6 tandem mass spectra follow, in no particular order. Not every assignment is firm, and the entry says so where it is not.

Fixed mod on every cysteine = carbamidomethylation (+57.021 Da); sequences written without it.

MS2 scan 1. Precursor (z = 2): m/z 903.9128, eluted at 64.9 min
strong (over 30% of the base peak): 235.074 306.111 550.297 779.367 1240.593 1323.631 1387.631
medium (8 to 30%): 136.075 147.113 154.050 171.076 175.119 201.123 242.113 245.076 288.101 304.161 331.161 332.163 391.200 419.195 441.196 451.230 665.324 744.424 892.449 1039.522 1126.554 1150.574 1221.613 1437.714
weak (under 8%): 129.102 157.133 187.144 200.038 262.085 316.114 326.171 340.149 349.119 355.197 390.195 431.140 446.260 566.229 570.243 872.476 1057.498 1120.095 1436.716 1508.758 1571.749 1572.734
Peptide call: SM(ox)NIMSSFVNDLFER with an M+1 precursor, 98%
Chemical formula: C77H120N20O26S2
Calculated monoisotopic mass: 1804.8124 Da
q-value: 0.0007
Measured neutral mass: 1805.811 Da (M+1 peak)
Peak labels: b2-64 at 171.076, y1 at 175.119, b2 at 235.074, int(MSS-18) at 288.101, y2 at 304.161, int(MSS) at 306.111, int(IMS) at 332.163, b3 at 349.119, int(IMSS) at 419.195, y3 at 451.230, y7 at 892.449, y8 at 1039.522, y9 at 1126.554, y13 at 1571.749

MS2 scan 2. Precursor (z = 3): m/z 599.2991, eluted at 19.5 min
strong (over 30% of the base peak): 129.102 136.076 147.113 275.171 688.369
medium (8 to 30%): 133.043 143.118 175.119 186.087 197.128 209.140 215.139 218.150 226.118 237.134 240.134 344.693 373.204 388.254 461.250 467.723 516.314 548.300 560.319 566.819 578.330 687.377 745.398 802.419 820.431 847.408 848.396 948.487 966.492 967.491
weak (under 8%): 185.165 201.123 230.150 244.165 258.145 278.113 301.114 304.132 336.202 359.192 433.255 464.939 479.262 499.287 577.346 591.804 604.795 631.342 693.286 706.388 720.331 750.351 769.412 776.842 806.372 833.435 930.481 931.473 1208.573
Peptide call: EIVHVQGGQCGN(deam)QIGAK, 95%
Chemical formula: C74H122N24O26S
Calculated monoisotopic mass: 1794.8683 Da
Mass error: +4.0 ppm
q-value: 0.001
Measured neutral mass: 1794.875 Da
Peak labels: y1-18 at 129.102, C(cam) immonium at 133.043, y1 at 147.113, int(QG) at 186.087, y2-17 at 201.123, int(VH-28) at 209.140, a2 at 215.139, y2 at 218.150, int(VH) at 237.134, b4(2+) at 240.134, y3-17 at 258.145, y3 at 275.171, int(GN(deam)Q) at 301.114, int(VHV) at 336.202, b6-18(2+) at 344.693, b7-18(2+) at 373.204, y4 at 388.254, b4-18 at 461.250, b4 at 479.262, y5-17 at 499.287, y5 at 516.314, b5-18 at 560.319, b5 at 578.330, y6 at 631.342, y7 at 688.369, b6 at 706.388, b7-18 at 745.398, b8-18 at 802.419, b8 at 820.431, y8 at 848.396, b9-18 at 930.481, b9 at 948.487

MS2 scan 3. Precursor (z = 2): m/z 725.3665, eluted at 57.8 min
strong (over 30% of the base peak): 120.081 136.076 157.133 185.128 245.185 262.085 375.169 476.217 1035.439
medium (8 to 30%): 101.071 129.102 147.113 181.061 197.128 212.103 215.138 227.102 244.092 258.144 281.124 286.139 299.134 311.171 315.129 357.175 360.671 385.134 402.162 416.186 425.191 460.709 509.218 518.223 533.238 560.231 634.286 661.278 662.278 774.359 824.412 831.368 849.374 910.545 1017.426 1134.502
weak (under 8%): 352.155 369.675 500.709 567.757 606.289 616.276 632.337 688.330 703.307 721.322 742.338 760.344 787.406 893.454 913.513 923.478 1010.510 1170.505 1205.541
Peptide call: NM(ox)ITGTSQADVAIL, 99%
Chemical formula: C60H104N16O23S
Calculated monoisotopic mass: 1448.7181 Da
Mass error: +0.2 ppm
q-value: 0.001
Measured neutral mass: 1448.718 Da
Peak labels: Q immonium at 101.071, y2 at 245.185, b2 at 262.085, int(ADV) at 286.139, b3-64 at 311.171, int(QAD) at 315.129, int(ADVA) at 357.175, b3 at 375.169, int(SQAD) at 402.162, b4 at 476.217, b5 at 533.238, a6 at 606.289, b6-18 at 616.276, b6 at 634.286, b7-18 at 703.307, b7 at 721.322, b8-18 at 831.368, b8 at 849.374, b10-18 at 1017.426, b10 at 1035.439, b11 at 1134.502, b12 at 1205.541

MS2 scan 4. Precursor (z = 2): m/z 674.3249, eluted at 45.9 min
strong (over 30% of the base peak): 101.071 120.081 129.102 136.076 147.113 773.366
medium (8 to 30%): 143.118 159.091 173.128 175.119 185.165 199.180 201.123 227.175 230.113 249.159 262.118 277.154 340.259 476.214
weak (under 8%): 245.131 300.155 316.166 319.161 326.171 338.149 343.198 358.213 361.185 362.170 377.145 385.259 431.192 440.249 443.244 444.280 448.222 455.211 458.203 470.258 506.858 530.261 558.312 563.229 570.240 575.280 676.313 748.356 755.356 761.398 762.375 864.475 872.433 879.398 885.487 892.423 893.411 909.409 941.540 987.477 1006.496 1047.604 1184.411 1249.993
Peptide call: VDFNVPLDEN(deam)GK, 90%
Chemical formula: C59H90N14O22
Calculated monoisotopic mass: 1346.6354 Da
Mass error: -0.1 ppm
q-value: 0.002
Measured neutral mass: 1346.635 Da
Peak labels: F immonium at 120.081, y1-18 at 129.102, y1 at 147.113, y3 at 319.161, int(PLD) at 326.171, int(FNV) at 361.185, b3 at 362.170, int(DFN) at 377.145, int(PLDE) at 455.211, b4-18 at 458.203, b4 at 476.214, y5 at 563.229, int(PLDEN(deam)) at 570.240, b5 at 575.280, y6 at 676.313, y7-18 at 755.356, y7 at 773.366, y8 at 872.433

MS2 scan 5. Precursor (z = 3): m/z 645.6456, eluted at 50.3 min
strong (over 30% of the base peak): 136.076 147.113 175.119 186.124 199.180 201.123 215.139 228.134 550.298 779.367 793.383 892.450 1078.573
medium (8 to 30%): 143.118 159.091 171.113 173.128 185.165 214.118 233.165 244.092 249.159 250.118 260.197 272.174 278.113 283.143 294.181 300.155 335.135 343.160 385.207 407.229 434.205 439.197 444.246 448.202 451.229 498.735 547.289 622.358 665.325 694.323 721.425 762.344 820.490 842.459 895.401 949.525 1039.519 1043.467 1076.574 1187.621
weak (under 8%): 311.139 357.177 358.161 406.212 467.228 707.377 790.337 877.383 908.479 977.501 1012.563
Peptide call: KSMNIM(ox)SSFVNDLFER with an M+1 precursor, 55% or KSM(ox)NIMSSFVNDLFER with an M+1 precursor, 25%
Measured neutral mass: 1933.915 Da (M+1 peak)
Peak labels for the leading candidate: y1 at 175.119, y3-17 at 434.205, b8-18(2+) at 439.197, b8(2+) at 448.202, y3 at 451.229, y4-17 at 547.289, y6 at 793.383, b8-18 at 877.383, y7 at 892.450, b8 at 895.401, y8 at 1039.519

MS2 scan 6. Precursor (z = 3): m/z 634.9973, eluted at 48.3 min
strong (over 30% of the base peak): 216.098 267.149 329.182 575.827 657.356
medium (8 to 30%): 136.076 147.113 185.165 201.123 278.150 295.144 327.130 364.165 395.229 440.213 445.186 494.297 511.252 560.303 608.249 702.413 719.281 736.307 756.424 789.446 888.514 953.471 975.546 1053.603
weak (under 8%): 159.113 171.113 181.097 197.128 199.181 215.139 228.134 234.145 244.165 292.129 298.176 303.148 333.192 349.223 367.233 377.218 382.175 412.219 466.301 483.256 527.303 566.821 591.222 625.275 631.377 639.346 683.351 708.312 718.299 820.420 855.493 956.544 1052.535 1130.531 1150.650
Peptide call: CGINYQPPTVVPAGDLAK with an M+3 precursor, 85%
Chemical formula: C84H134N22O26S
Calculated monoisotopic mass: 1898.9560 Da
Measured neutral mass: 1901.970 Da (M+3 peak)
Peak labels: Y immonium at 136.076, y1 at 147.113, y2-17 at 201.123, a3 at 303.148, b4 at 445.186, b5-17 at 591.222, b5 at 608.249, a6 at 708.312, b6-18 at 718.299, b6-17 at 719.281, b6 at 736.307, b10 at 1130.531

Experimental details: Protease for the digest: trypsin. Acquired on Q Exactive HF.